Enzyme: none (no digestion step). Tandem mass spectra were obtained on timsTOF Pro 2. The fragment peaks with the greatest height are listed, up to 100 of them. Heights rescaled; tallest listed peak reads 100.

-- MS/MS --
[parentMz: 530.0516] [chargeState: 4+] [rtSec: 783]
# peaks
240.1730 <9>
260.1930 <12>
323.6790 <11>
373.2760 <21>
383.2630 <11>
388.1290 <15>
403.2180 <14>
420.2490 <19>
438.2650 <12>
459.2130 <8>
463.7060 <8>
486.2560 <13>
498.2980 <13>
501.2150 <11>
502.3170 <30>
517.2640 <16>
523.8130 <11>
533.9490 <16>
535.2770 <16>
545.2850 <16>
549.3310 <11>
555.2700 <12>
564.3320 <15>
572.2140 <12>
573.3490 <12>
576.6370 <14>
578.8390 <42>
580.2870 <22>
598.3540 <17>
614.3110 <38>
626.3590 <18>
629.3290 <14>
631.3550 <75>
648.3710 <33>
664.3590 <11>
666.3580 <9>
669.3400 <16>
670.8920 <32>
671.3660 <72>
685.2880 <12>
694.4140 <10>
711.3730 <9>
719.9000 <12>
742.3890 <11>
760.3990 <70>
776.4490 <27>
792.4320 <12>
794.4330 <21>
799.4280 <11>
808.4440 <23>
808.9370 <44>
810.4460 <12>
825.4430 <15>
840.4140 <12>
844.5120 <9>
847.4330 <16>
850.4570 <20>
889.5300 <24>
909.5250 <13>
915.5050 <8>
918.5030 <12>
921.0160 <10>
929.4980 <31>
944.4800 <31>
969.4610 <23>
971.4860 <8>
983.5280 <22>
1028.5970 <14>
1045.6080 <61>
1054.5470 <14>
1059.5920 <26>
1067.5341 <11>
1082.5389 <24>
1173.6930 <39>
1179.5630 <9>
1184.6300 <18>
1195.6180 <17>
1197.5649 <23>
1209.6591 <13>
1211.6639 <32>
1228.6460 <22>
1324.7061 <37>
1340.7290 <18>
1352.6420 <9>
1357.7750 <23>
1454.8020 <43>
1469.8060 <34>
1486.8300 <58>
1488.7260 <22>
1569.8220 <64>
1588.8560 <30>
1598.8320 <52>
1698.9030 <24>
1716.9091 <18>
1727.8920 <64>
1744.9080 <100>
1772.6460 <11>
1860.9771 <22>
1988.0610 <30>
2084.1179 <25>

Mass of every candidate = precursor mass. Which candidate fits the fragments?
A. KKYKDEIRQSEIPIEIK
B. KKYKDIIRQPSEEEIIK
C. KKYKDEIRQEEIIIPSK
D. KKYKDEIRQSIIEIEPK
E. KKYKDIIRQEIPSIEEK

Answer: B, KKYKDIIRQPSEEEIIK. Compare the matched b and y ions: 9 for A, 21 for B, 5 for C, 5 for D and 10 for E.

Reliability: 0.99
Fragment assignments: b2-NH3+ 240.17, y2+ 260.19, b5-NH3++ 323.68, y3+ 373.28, int EEE 388.13, b3+ 420.25, int DIIR 498.30, int EEEI 501.22, y4+ 502.32, int KYKD 535.28, int PSEEE 572.21, b9-NH3++ 578.84, y5+ 631.36, b11-NH3++ 670.89, y11++ 671.37, int PSEEEI 685.29, y6-H2O+ 742.39, y6+ 760.40, b6+ 776.45, b13-H2O++ 799.43, b13++ 808.44, b13++ isotope 808.94, y7+ 847.43, b7+ 889.53, b15++ 929.50, y8+ 944.48, b8-NH3+ 1028.60, y9-H2O+ 1054.55, b9+ 1173.69, y10+ 1228.65, y11-NH3+ 1324.71, b11-NH3+ 1340.73, b11+ 1357.78, y12+ 1454.80, b12-NH3+ 1469.81, b12+ 1486.83, y13+ 1569.82, b13-NH3+ 1598.83, a14+ 1716.91, b14-NH3+ 1727.89, b14+ 1744.91, y15+ 1860.98